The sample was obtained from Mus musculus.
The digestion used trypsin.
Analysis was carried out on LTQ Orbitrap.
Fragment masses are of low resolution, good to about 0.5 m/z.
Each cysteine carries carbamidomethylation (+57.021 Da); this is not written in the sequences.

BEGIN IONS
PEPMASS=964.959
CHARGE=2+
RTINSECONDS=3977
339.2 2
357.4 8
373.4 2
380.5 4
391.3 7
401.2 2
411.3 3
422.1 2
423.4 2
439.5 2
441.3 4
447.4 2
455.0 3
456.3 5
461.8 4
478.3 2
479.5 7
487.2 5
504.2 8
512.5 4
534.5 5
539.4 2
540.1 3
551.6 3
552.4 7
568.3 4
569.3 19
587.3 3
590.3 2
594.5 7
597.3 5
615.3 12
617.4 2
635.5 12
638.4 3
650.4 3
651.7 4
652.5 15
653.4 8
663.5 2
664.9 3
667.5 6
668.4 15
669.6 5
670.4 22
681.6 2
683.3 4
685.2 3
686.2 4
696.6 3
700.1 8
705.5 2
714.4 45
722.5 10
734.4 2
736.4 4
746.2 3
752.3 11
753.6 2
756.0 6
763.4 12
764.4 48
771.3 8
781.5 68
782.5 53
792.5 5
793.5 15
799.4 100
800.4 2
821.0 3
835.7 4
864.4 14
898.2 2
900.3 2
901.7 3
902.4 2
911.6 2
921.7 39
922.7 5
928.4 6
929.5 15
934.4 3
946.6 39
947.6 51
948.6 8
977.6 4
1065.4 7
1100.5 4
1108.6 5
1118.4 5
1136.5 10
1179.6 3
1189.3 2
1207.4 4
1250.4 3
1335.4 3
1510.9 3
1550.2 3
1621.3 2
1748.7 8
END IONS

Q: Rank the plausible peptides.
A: DESSPYAAMLAAQDVAQR(+6.02) (99%)

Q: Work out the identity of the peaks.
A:
479.5: y4
594.5: y5 +D
722.5: y6 +Q
793.5: y7 +A
864.4: y8 +A
977.6: y9 +L
1510.9: y14
756.0: y14^2+
799.4: y15^2+ +S
1065.4: b10
1136.5: b11 +A
1207.4: b12 +A
1748.7: b17
401.2: b4-H2O
934.4: b9-H2O
1118.4: b11-H2O
391.3: a4

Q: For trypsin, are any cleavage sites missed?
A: No, none.

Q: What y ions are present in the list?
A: y4, y5, y6, y7, y8, y9, y14 and y15.